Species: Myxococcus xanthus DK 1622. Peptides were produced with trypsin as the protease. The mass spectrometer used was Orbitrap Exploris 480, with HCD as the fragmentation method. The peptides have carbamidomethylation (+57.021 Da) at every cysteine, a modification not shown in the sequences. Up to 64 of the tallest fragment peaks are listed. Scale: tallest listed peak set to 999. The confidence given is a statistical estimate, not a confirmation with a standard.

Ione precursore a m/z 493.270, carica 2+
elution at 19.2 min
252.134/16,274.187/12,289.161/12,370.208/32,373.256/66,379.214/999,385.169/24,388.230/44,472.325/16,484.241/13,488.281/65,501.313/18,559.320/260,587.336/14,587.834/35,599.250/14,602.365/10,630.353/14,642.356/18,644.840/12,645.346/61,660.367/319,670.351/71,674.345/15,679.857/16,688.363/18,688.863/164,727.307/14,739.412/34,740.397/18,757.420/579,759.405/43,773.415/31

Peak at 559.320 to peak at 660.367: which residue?
The residue matching the gap of 101.047 is threonine (T), residue mass 101.048.

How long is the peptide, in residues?
Number of residues: 9.

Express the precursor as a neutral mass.
The calculation (m/z − 1.00728) × 2 returns 984.525 Da.

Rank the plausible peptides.
DIPTADVVR (prob. 0.99)

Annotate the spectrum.
y2: 274.19
y7-H2O++: 370.21
y3: 373.26
y7++: 379.21
int. PTAD: 385.17
int. PTADV: 484.24
y4: 488.28
y5: 559.32
y6-H2O: 642.36
y6: 660.37
y7-H2O: 739.41
y7-NH3: 740.40
y7: 757.42